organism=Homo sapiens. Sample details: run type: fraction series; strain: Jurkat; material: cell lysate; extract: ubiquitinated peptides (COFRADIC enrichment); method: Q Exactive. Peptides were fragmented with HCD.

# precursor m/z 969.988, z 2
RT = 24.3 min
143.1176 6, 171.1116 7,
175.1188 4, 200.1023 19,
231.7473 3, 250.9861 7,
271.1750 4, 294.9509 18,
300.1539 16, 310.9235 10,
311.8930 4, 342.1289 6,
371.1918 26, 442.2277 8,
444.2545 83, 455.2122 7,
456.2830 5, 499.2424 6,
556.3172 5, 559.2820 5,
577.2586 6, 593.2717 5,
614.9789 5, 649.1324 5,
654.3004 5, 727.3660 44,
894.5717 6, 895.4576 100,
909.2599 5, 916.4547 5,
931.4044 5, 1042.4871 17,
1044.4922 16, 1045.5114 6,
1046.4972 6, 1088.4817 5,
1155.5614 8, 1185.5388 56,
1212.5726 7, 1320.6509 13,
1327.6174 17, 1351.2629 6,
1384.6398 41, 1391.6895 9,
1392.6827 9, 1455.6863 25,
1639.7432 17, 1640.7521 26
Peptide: GLEALAGGDLM(ox)PAPADPTAR
Match probability: 90%
PTMs: oxidation on M11; Elemental formula: C82H135N23O29S; Monoisotopic mass: 1937.9517 Da; Share of listed intensity explained: 63%; Protein match: F-BAR domain only protein 1 (FCHO1, O14526); Precursor neutral mass: 1937.961 Da
Matched peaks: y9 = 895.4576, y4 = 444.2545, y7 = 727.3660, y14 = 1384.6398, b4 = 371.1918, y15 = 1455.6863, y10 = 1042.4871, y13 = 1327.6174, b11 = 1044.4922, b3 = 300.1539, y14-64 = 1320.6509, y15-64 isotope = 1392.6827, y15-64 = 1391.6895, y11 = 1155.5614, b2 = 171.1116, b13 = 1212.5726, a2 = 143.1176, y5 = 559.2820, y1 = 175.1188